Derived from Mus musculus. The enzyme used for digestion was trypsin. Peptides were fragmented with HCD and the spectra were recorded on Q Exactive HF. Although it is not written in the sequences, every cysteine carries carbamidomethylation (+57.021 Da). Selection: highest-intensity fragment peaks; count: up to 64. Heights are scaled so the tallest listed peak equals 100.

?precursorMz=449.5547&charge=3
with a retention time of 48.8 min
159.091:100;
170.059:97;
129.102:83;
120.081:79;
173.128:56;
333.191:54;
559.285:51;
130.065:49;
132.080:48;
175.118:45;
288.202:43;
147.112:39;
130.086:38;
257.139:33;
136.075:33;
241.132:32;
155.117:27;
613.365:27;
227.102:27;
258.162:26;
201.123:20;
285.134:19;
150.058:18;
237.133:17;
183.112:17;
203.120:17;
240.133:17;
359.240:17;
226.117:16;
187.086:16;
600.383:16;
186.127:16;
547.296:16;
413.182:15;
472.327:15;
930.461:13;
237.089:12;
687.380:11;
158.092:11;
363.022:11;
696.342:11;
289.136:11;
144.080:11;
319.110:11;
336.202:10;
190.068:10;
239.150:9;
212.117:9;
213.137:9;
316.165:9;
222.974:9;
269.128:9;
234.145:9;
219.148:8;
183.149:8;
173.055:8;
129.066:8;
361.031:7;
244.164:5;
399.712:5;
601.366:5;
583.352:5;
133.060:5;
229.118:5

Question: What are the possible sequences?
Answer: WVMDQKPEWK (high)

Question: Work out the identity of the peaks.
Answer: y1-H2O = 129.102, y1-NH3 = 130.086, y1 = 147.112, immonium W = 159.091, a2 = 258.162, y2-NH3 = 316.165, y2 = 333.191, y6-NH3++ = 399.712, int PEW = 413.182, y4 = 559.285, y5 = 687.380, y7 = 930.461

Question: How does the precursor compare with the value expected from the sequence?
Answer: That is an error of -4.9 ppm, since the calculated m/z is 449.5569.